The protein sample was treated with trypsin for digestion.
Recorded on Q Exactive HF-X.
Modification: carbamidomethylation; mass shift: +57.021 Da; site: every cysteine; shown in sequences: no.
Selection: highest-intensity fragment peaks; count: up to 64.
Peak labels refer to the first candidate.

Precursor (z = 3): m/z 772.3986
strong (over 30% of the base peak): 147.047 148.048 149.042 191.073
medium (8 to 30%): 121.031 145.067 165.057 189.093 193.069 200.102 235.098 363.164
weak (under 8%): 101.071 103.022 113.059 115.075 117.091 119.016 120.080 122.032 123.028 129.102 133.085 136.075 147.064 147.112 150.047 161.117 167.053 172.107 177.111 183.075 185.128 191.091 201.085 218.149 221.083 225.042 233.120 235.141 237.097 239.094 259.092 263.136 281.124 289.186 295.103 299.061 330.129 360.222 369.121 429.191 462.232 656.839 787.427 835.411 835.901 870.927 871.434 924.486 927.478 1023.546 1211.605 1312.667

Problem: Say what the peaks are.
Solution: b2 (200.10) | b3 (363.16) | immonium Y (136.08) | b2-NH3 (183.08) | y10 (924.49) | y9 (787.43) | y14 (1312.67) | y18^2+i (871.43) | y19^2 (927.48) | y1 (147.11) | y13 (1211.61) | y1-H2O (129.10) | y18^2 (870.93) | y17^2 (835.41) | y3 (289.19) | y11 (1023.55) | y2 (218.15) | y14^2 (656.84) | b4 (462.23) | immonium Q (101.07) | y4 (360.22) | a2 (172.11)

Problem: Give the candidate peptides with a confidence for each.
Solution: AQYVLAEEVTGMVHGAEGLAAAK
Probability correct: 99%

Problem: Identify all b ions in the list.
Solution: b2, b3 and b4.

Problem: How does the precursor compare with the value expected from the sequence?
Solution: The m/z calculates to 772.3949, so the error is +4.9 ppm.

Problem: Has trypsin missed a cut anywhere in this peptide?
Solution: Missed sites: 0.

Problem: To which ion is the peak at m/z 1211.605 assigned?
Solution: Ion y13 is the peak at m/z 1211.605: the last 13 residues (GMVHGAEGLAAAK), charge 1+.